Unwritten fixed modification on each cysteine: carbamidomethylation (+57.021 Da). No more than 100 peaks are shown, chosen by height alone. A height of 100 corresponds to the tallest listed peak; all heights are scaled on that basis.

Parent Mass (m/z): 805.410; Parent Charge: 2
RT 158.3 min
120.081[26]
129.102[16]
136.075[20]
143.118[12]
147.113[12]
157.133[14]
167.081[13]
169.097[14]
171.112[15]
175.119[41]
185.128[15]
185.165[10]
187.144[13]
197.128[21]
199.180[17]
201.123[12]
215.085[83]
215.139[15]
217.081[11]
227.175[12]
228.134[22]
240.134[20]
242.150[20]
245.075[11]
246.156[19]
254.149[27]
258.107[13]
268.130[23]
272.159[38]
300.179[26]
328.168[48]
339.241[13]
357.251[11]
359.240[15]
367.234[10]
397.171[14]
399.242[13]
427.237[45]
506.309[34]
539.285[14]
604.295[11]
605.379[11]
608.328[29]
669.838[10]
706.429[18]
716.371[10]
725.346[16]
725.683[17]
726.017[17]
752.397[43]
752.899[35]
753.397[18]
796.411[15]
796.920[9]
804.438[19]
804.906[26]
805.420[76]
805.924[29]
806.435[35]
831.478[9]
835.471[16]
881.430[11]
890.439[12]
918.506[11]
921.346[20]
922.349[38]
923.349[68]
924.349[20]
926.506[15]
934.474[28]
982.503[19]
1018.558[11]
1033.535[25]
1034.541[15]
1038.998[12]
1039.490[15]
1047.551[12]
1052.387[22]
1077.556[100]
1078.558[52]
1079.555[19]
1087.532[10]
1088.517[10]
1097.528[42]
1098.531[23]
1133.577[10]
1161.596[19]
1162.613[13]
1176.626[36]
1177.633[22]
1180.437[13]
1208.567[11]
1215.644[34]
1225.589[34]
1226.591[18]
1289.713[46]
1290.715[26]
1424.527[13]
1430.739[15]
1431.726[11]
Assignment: LGTLQDM[Oxidation]ETVFLAR
Confidence in the match: 0.90
Mods: oxidation on M7 | Bond coverage: 12 of 13
Fragment ions:
120.081	immonium F
143.118	a2
171.112	b2
175.119	y1
246.156	y2
254.149	b3-H2O
272.159	b3
359.240	y3
367.234	b4-H2O
506.309	y4
604.295	y10-H2O++
605.379	y5
669.838	y11++
706.429	y6
796.411	precursor-H2O++
796.920	precursor-H2O++ iso1
805.420	precursor++
805.924	precursor++ iso1
835.471	y7
918.506	y8-CH4SO
982.503	y8
1033.535	y9-CH4SO
1034.541	y9-CH4SO iso1
1097.528	y9
1098.531	y9 iso1
1161.596	y10-CH4SO
1208.567	y10-NH3
1225.589	y10
1226.591	y10 iso1

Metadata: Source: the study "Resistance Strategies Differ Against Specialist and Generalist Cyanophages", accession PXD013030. Experimental condition: organism: Synechococcus; treatment: cyanophage infection. Digest: trypsin. Spectra from Q Exactive, fragmentation method HCD.